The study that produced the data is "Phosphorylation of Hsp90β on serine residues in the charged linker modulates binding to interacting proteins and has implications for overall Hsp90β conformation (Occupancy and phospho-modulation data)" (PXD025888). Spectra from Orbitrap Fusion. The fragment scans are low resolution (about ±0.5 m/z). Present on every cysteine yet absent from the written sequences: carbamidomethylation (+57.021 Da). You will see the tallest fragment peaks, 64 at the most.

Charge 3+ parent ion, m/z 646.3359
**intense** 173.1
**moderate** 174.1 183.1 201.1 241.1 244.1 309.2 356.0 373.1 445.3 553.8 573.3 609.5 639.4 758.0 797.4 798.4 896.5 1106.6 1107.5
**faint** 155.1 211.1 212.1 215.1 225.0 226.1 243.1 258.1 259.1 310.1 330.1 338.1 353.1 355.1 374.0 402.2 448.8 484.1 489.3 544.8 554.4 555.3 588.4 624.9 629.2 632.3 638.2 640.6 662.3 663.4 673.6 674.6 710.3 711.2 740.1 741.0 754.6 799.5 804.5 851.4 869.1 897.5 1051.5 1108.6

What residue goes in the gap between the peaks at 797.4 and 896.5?
The residue mass of valine (V) is 99.1, which matches the gap of 99.1.

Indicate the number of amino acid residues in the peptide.
Number of residues: 17.

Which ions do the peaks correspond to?
y1 +K(+8) (155.1), y2 +G (212.1), y3 +P (309.2), y4 +K(+8) (445.3), y5 +Q (573.3), y6 +H (710.3), y6²⁺ (356.0), y7 +S (797.4), y8 +V (896.5), y8²⁺ (448.8), y10 +PI (1106.6), y10²⁺ (553.8), y13²⁺ +DQE (740.1), y14²⁺ +E (804.5), y15²⁺ +E (869.1), b2 +SL (201.1), b3 +E (330.1), y11-H2O²⁺ (609.5), b2-H2O (183.1), a2 (173.1), y8 isotope (897.5), y10 isotope (1107.5)

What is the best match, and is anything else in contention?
{"SLEEDQEPIVSHQK(+8)PGK(+8)": 0.99}

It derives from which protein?
Elongin-A (ELOA, Q14241), residues 196 to 212.

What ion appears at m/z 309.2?
The peak at m/z 309.2 is y3: the last 3 residues (PGK), charge 1+.